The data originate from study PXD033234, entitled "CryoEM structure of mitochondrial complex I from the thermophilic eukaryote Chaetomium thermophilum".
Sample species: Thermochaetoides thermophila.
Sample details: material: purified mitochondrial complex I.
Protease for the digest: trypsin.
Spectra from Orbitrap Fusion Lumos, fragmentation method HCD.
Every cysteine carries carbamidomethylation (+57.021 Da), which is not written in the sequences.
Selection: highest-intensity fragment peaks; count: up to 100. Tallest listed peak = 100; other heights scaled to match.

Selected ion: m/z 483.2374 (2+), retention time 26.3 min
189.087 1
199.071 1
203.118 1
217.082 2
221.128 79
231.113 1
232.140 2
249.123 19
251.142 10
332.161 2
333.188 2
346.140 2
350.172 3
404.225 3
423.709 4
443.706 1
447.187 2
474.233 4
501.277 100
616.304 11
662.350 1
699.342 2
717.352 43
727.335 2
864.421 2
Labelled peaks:
- y2, 232.14
- y3, 333.19
- y4, 404.23
- y5, 501.28
- y5^2, 251.14
- y6, 616.30
- y7, 717.35
- y8, 864.42
- b2, 249.12
- b3, 350.17
- y7-H2O, 699.34
- y8-H2O^2, 423.71
- b2-H2O, 231.11
- b3-H2O, 332.16
- b4-H2O, 447.19
- a2, 221.13
- precursor-H2O^2, 474.23
- internal TD-CO, 189.09
- internal TD-H2O, 199.07
- internal TD, 217.08
Rank 1: TFTDPATGR (confidence 99%)
Mods: none
Precursor error: -1.2 ppm
Explained intensity: 98%
Bonds covered: 7 of 8
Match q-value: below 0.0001
Observed mass: 964.460 Da
Order not shown by the fragments: G8-R9